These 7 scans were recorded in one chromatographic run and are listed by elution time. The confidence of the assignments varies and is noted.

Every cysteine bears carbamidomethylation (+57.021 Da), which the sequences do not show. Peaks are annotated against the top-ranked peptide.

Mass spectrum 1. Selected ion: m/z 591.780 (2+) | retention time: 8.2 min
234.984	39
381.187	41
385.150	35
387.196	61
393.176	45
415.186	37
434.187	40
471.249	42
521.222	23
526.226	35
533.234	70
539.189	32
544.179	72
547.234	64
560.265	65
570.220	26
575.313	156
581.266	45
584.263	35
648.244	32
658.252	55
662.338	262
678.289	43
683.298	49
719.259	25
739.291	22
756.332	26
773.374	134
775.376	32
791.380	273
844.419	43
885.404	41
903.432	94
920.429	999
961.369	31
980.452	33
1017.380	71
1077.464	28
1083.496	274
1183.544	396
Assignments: y6 = 575.313; y7 +S = 662.338; y8 +E = 791.380; y9 +E = 920.429; y10 +Y = 1083.496; b4 = 521.222; y8-H2O = 773.374; y8-H2O^2+ = 387.196
Call: VYEESGGNVTK, 0.99
Modifications: none; Bond coverage: 5 of 10; Protein: Actin-related protein 2/3 complex subunit (PDIGIT_LOCUS14867, A0A9W4UV15); Protein positions: 338-348; Neutral mass: 1181.545 Da; Residues the ladder does not order: G6-K11

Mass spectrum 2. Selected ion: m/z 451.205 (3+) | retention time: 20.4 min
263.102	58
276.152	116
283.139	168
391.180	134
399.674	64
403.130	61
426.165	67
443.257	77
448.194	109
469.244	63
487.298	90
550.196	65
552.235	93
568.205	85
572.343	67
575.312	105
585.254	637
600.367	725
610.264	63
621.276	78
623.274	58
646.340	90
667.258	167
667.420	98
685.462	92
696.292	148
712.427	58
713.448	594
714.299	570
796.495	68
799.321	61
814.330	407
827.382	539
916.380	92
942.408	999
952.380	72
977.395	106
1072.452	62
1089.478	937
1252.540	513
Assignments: y2 +EK = 276.152; y3 +D = 391.180; y4 +G = 448.194; y5 +H = 585.254; y6 +E = 714.299; y7 +I = 827.382; y8 +D = 942.408; y9 +F = 1089.478; y10 +Y = 1252.540; y6-H2O = 696.292; y9-NH3 = 1072.452; internal-FD = 263.102; internal-YFD = 426.165
Call: VYFDIEHGDEK, 0.99
Modifications: none; Bond coverage: 9 of 10; Protein: Peptidyl-prolyl cis-trans isomerase (PDIGIT_LOCUS14967, A0A9W4XZ95); Protein positions: 38-48; Neutral mass: 1350.593 Da; Residues the ladder does not order: E10-K11

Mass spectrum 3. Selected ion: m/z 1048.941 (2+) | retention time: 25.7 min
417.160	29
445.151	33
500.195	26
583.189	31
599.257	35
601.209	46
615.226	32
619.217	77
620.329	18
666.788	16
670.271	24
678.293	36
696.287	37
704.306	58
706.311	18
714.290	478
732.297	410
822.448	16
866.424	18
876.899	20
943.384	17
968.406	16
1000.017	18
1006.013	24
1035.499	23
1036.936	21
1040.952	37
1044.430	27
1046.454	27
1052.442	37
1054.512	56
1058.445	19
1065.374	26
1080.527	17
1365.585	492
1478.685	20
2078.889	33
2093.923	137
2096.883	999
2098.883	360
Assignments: y12 = 1365.585; y13 +I = 1478.685; b4 = 445.151; b6 +SS = 619.217; b7 +I = 732.297; b9 +PN = 943.384; b10 +T = 1044.430; b6-H2O = 601.209; b7-H2O = 714.290; a4 = 417.160; a7 = 704.306
Call: DDDVSSIPNTSSDSTWENK, 0.90
Modifications: none; Bond coverage: 5 of 18; Protein: HTH La-type RNA-binding domain-containing protein (PDIGIT_LOCUS914, A0A9W4U2B0); Protein positions: 124-142; Neutral mass: 2095.867 Da; Residues the ladder does not order: D1-V4, P8-N9, S11-K19

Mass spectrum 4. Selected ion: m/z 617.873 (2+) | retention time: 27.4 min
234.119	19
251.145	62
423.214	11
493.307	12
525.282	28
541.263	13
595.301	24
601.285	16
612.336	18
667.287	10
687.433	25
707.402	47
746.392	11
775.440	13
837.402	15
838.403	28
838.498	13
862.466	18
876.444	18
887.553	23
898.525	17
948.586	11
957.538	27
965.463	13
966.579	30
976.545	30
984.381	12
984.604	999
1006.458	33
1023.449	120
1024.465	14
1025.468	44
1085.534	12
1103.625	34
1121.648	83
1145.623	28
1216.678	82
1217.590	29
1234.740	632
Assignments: y6 = 687.433; y8 +TV = 887.553; y9 +P = 984.604; y10 +H = 1121.648; b2 +LH = 251.145; b7 = 775.440; b8 +S = 862.466; y9-H2O = 966.579; b9-H2O = 957.538; parent = 1234.740
Call: LHPTVNLSILK, 0.99
Modifications: none; Bond coverage: 6 of 10; Protein: Glutamate dehydrogenase (PDIGIT_LOCUS11818, A0A9W4UM32); Protein positions: 82-92; Neutral mass: 1233.731 Da; Residues the ladder does not order: T4-V5, N6-L7, I9-K11

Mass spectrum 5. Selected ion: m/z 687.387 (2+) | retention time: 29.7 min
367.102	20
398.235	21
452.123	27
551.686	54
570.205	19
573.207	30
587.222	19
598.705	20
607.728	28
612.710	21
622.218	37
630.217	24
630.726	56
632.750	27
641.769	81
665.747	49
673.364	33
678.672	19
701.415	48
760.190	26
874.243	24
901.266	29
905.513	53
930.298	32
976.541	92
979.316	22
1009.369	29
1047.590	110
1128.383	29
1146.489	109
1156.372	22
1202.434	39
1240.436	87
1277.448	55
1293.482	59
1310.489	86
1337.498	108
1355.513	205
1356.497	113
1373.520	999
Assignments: y7 = 701.415; y9 +GF = 905.513; y10 +A = 976.541; y11 +A = 1047.590; b5 = 398.235; b8 +AGF = 673.364
Call: AAALAAGFPVSTAVK, 0.90
Modifications: none; Bond coverage: 4 of 14; Protein: acetyl-CoA C-acyltransferase (PDIGIT_LOCUS3605, A0A9W4U690); Protein positions: 134-148; Neutral mass: 1372.759 Da; Residues the ladder does not order: A1-L4, G7-F8, P9-K15

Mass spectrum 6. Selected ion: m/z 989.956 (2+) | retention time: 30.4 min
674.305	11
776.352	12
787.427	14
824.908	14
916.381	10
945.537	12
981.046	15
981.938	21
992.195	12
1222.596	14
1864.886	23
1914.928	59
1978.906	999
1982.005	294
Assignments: y5 = 674.305; parent = 1978.906
Call: TDDLQNASLSLFDQM(ox)HK, 0.60
Neutral mass: 1977.897 Da

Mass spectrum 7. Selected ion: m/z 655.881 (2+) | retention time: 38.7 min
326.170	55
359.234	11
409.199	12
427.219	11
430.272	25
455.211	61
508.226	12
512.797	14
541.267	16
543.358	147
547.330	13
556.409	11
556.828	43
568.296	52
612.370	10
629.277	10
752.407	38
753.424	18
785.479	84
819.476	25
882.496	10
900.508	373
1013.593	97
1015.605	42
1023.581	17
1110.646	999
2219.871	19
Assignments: y3 +IAR = 359.234; y4 +A = 430.272; y5 +I = 543.358; y7 +EI = 785.479; y8 +D = 900.508; y9 +L = 1013.593; y10 +P = 1110.646; y11^2+ +I = 612.370; y8-H2O = 882.496; internal-PLD = 326.170; internal-PLDE = 455.211; internal-PLDEI = 568.296
Call: SIPLDEIIAIAR, 0.99
Modifications: none; Bond coverage: 8 of 11; Protein: 60S ribosomal protein L12 (PDIGIT_LOCUS11907, A0A9W4UR07); Protein positions: 103-114; Neutral mass: 1309.747 Da; Residues the ladder does not order: E6-I7, I10-R12

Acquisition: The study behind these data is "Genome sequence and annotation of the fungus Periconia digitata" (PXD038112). Species: Periconia digitata. Recorded for this sample: strain: Y3 (CNCM I-4278); material: mycelium. The sample was digested using trypsin. For these measurements the instrument was timsTOF Pro.